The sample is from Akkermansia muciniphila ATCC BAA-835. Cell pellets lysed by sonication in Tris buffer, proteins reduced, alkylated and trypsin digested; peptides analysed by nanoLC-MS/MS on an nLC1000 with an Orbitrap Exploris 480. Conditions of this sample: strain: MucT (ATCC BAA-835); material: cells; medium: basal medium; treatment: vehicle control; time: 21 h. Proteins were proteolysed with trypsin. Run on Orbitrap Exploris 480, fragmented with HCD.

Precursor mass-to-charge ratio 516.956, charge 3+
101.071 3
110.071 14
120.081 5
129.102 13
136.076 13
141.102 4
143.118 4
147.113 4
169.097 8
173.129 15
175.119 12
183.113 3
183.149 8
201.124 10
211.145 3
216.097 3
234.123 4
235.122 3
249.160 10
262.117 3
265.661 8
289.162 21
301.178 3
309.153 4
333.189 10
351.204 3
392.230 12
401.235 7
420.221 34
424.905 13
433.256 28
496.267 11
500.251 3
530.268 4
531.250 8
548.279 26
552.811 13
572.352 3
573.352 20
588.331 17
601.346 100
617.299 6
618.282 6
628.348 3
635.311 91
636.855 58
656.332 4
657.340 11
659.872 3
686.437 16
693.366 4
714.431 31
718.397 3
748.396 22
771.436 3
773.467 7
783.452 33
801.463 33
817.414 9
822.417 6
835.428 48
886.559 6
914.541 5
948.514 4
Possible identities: {"RIYPAISLSQSGTR": "firm, 99%"}
PTMs: none
Intensity explained: 72%
Backbone bonds with an ion: 10 of 13
Observed mass: 1547.846 Da
Annotation:
- 101.07: Q immonium
- 136.08: Y immonium
- 141.10: int. PA-CO
- 169.10: int. PA
- 173.13: int. IS-CO
- 175.12: y1
- 183.11: int. IS-H2O
- 201.12: int. IS
- 216.10: int. SQ
- 265.66: b4++
- 301.18: b5++
- 309.15: y6-H2O++
- 333.19: y3
- 392.23: b7-H2O++
- 401.24: b7++
- 420.22: y4
- 433.26: b3
- 530.27: y5-H2O
- 531.25: y5-NH3
- 548.28: y5
- 573.35: a5
- 601.35: b5
- 617.30: y6-H2O
- 618.28: y6-NH3
- 628.35: b12-H2O++
- 635.31: y6
- 686.44: a6
- 714.43: b6
- 748.40: y7
- 773.47: a7
- 783.45: b7-H2O
- 801.46: b7
- 817.41: y8-H2O
- 835.43: y8
- 914.54: b8
- 948.51: y9